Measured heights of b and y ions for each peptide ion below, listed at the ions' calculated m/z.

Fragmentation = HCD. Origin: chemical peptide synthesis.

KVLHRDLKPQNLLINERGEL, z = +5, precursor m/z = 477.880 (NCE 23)
132.102; 22% "y1"
228.171; 1% "b2"
359.180; 5% "y6(2+)"
375.224; 1% "b6(2+)"
415.722; 2% "y7(2+)"
443.930; 8% "b11(3+)"
474.267; 10% "y4"
481.625; 85% "b12(3+)"
495.814; 1% "b8(2+)"
519.319; 100% "b13(3+)"
546.318; 1% "y14(3+)"
557.014; 10% "b14(3+)"
595.028; 1% "b15(3+)"
603.310; 17% "y5"
608.370; 4% "b10(2+)"
665.391; 5% "b11(2+)"
717.353; 43% "y6"
721.933; 17% "b12(2+)"
778.475; 15% "b13(2+)"
830.437; 3% "y7"
835.017; 1% "b14(2+)"

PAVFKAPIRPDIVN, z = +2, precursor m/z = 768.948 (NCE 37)
133.061; 6% "y1"
169.097; 100% "b2"
232.129; 2% "y2"
268.166; 63% "b3"
415.234; 10% "b4"
543.329; 4% "b5"
557.293; 3% "y5"
561.835; 1% "y10(2+)"
596.846; 8% "b11(2+)"
614.366; 7% "b6"
635.369; 1% "y11(2+)"
653.388; 2% "b12(2+)"
702.922; 1% "b13(2+)"
713.394; 3% "y6"
826.478; 1% "y7"
923.531; 55% "y8"
980.604; 1% "b9"
994.568; 49% "y9"
1122.663; 28% "y10"
1192.684; 4% "b11"
1269.731; 25% "y11"
1305.768; 1% "b12"
1368.800; 4% "y12"
1439.837; 2% "y13"

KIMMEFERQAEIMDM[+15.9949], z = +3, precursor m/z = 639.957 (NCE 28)
166.053; 89% "y1"
242.186; 3% "b2"
281.080; 70% "y2"
412.121; 23% "y3"
597.294; 4% "b9(2+)"
632.812; 15% "b10(2+)"
633.310; 11% "b5"
697.334; 100% "b11(2+)"
753.876; 88% "b12(2+)"
819.396; 26% "b13(2+)"
876.910; 43% "b14(2+)"
909.421; 4% "b7"

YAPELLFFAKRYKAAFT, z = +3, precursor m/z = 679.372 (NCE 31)
120.066; 10% "y1"
235.108; 48% "b2"
267.134; 11% "y2"
409.208; 1% "y4"
461.203; 1% "b4"
492.785; 1% "y8(2+)"
528.303; 2% "y9(2+)"
537.303; 2% "y5"
601.838; 8% "y10(2+)"
675.372; 31% "y11(2+)"
700.366; 2% "y6"
731.914; 35% "y12(2+)"
788.456; 70% "y13(2+)"
834.440; 1% "b7"
852.977; 42% "y14(2+)"
856.468; 4% "y7"
901.504; 100% "y15(2+)"
937.022; 8% "y16(2+)"
984.562; 3% "y8"
1055.600; 4% "y9"
1202.668; 6% "y10"
1349.736; 5% "y11"
1462.821; 2% "y12"

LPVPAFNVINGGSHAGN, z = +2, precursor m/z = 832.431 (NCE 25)
133.061; 6% "y1"
211.144; 34% "b2"
261.119; 2% "y3"
310.213; 34% "b3"
478.302; 4% "b5"
542.232; 2% "y6"
599.253; 7% "y7"
625.371; 3% "b6"
677.829; 100% "y14(2+)"
702.375; 15% "b14(2+)"
713.296; 8% "y8"
727.363; 16% "y15(2+)"
737.894; 25% "b15(2+)"
766.404; 19% "b16(2+)"
775.889; 17% "y16(2+)"
826.380; 15% "y9"
838.482; 3% "b8"
925.449; 4% "y10"
951.566; 5% "b9"
1039.492; 7% "y11"
1065.609; 3% "b10"
1186.560; 6% "y12"
1257.597; 3% "y13"
1354.650; 50% "y14"
1453.718; 5% "y15"

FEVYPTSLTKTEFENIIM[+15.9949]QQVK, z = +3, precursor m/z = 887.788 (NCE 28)
147.113; 6% "y1"
277.118; 100% "b2"
376.187; 65% "b3"
539.250; 8% "b4"
649.334; 16% "y5"
762.418; 21% "y6"
875.502; 5% "y7"
963.006; 9% "y16(2+)"
989.545; 11% "y8"
1013.530; 10% "y17(2+)"
1062.056; 92% "y18(2+)"
1143.588; 36% "y19(2+)"
1144.561; 19% "b19(2+)"
1193.122; 24% "y20(2+)"
1265.656; 5% "y10"
1394.698; 8% "y11"
1495.746; 11% "y12"

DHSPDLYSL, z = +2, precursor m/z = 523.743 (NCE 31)
110.071; 4% "imm H"
132.102; 73% "y1"
219.134; 100% "y2"
253.093; 39% "b2"
340.125; 51% "b3"
458.196; 9% "b8(2+)"
552.205; 35% "b5"
665.289; 81% "b6"
828.352; 39% "b7"

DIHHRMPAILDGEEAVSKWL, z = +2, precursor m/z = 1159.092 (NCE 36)
229.118; 3% "b2"
318.181; 32% "y2"
366.177; 45% "b3"
446.276; 26% "y3"
503.236; 13% "b4"
533.308; 19% "y4"
592.821; 19% "b10(2+)"
650.335; 53% "b11(2+)"
659.337; 31% "b5"
678.846; 10% "b12(2+)"
743.367; 58% "b13(2+)"
790.378; 27% "b6"
807.888; 100% "b14(2+)"
829.927; 4% "y15(2+)"
843.407; 68% "b15(2+)"
887.430; 12% "b7"
892.941; 12% "b16(2+)"
936.457; 5% "b17(2+)"
958.468; 12% "b8"
1000.505; 13% "b18(2+)"
1018.520; 5% "y9"
1071.552; 26% "b9"
1093.544; 10% "b19(2+)"
1184.636; 19% "b10"
1299.663; 29% "b11"